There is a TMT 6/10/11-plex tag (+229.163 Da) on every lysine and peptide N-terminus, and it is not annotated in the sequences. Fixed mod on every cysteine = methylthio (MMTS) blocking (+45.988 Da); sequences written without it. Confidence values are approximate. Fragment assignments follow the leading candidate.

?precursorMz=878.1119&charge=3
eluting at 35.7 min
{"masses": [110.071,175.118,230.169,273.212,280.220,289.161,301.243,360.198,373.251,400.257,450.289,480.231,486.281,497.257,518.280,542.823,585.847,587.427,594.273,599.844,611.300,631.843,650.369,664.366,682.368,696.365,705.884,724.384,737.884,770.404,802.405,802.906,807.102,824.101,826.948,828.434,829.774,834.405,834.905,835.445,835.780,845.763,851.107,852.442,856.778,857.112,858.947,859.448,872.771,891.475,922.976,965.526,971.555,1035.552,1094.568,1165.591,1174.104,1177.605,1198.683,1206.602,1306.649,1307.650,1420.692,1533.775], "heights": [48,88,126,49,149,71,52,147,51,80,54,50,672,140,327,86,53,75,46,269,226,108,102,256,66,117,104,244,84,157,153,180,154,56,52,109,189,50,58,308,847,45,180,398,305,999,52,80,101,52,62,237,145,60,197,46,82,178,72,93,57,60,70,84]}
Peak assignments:
175.118 → y1
289.161 → y2
360.198 → y3
497.257 → y4
611.300 → y5
724.384 → y6
852.442 → y7
965.526 → y8
1094.568 → y9
587.427 → b1
1035.552 → b5
518.280 → b5^2
631.843 → b7^2
696.365 → b8^2
834.405 → b10^2
480.231 → y4-NH3
594.273 → y5-NH3
1177.605 → y10-CH4SO
1306.649 → y11-CH4SO
1420.692 → y12-CH4SO
1533.775 → y13-CH4SO
971.555 → b5-CH4SO
1198.683 → b7-CH4SO
856.778 → prec-CH4SO^3
110.071 → H immonium
230.169 → whole tag
834.905 → b10^2 isotope
1307.650 → y11-CH4SO isotope
Best hit: KM[Oxidation]EGDLNEM[Oxidation]EIQLNHANR, 0.99
Elemental formula: C103[13C]8H184N30[15N]2O37S2; Error: -0.5 ppm; Share of listed intensity explained: 38%; Backbone bonds with an ion: 13 of 17; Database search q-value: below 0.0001; Measured neutral mass: 2631.314 Da; Residues whose order the peaks leave open: M2-D5, L6-N7

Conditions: Sample organism: Mus musculus. Sample conditions: strain: C57BL/6J; material: quadriceps muscle; extract: TiO2 phosphopeptide enrichment (acetyl-lysine flow-through); sex: female; mixed groups: young, aged, aged + Corylin, pooled reference. enzyme=trypsin. Analysis was carried out on Orbitrap Fusion Lumos.